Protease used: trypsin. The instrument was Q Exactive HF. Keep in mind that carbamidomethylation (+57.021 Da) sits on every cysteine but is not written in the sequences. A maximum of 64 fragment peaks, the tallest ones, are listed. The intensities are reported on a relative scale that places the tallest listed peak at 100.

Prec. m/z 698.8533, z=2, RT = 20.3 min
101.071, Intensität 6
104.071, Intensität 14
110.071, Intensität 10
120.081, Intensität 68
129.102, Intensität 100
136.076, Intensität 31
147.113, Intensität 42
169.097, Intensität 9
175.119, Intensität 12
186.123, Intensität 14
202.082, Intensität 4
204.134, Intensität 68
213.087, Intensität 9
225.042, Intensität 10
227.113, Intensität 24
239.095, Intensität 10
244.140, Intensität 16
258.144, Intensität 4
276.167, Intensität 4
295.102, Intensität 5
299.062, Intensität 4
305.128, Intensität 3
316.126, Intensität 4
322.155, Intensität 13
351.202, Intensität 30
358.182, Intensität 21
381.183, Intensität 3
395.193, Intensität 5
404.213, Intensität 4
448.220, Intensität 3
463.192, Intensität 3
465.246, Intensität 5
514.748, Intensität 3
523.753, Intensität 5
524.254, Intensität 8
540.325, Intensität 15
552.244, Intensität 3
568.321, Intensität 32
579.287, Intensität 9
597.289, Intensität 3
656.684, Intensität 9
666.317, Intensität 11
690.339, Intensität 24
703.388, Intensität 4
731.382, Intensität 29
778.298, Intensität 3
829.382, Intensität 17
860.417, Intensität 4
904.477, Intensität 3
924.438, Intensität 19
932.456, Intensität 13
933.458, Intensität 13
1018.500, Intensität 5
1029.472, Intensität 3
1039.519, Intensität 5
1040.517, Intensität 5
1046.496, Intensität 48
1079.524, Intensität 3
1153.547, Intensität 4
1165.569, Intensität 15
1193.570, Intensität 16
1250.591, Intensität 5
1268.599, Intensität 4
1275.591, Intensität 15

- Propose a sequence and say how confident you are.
  SRNPIYSNNFGK (near certain, 99%)

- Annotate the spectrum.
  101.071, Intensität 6 ?
104.071, Intensität 14 ?
110.071, Intensität 10 ?
120.081, Intensität 68 Imm-F
129.102, Intensität 100 y1-H2O
136.076, Intensität 31 Imm-Y
147.113, Intensität 42 y1
169.097, Intensität 9 ?
175.119, Intensität 12 ?
186.123, Intensität 14 y2-H2O
202.082, Intensität 4 int(SN)
204.134, Intensität 68 y2
213.087, Intensität 9 ?
225.042, Intensität 10 ?
227.113, Intensität 24 b2-NH3
239.095, Intensität 10 ?
244.140, Intensität 16 b2
258.144, Intensität 4 ?
276.167, Intensität 4 ?
295.102, Intensität 5 ?
299.062, Intensität 4 ?
305.128, Intensität 3 ?
316.126, Intensität 4 int(SNN)
322.155, Intensität 13 ?
351.202, Intensität 30 y3
358.182, Intensität 21 b3
381.183, Intensität 3 ?
395.193, Intensität 5 ?
404.213, Intensität 4 ?
448.220, Intensität 3 y4-NH3
463.192, Intensität 3 int(SNNF)
465.246, Intensität 5 y4
514.748, Intensität 3 b9-H2O^2+
523.753, Intensität 5 b9^2+
524.254, Intensität 8 ?
540.325, Intensität 15 a5
552.244, Intensität 3 ?
568.321, Intensität 32 b5
579.287, Intensität 9 y5
597.289, Intensität 3 b10^2+
656.684, Intensität 9 ?
666.317, Intensität 11 y6
690.339, Intensität 24 precursor-NH3^2+
703.388, Intensität 4 a6
731.382, Intensität 29 b6
778.298, Intensität 3 ?
829.382, Intensität 17 y7
860.417, Intensität 4 ?
904.477, Intensität 3 ?
924.438, Intensität 19 ?
932.456, Intensität 13 b8
933.458, Intensität 13 b8 13C
1018.500, Intensität 5 a9
1029.472, Intensität 3 b9-NH3
1039.519, Intensität 5 y9
1040.517, Intensität 5 y9 13C
1046.496, Intensität 48 b9
1079.524, Intensität 3 ?
1153.547, Intensität 4 ?
1165.569, Intensität 15 a10
1193.570, Intensität 16 b10
1250.591, Intensität 5 b11
1268.599, Intensität 4 ?
1275.591, Intensität 15 ?

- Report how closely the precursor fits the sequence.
  Expected m/z 698.8520; deviation +1.8 ppm.

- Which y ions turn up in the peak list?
  y1, y2, y3, y4, y5, y6, y7 and y9.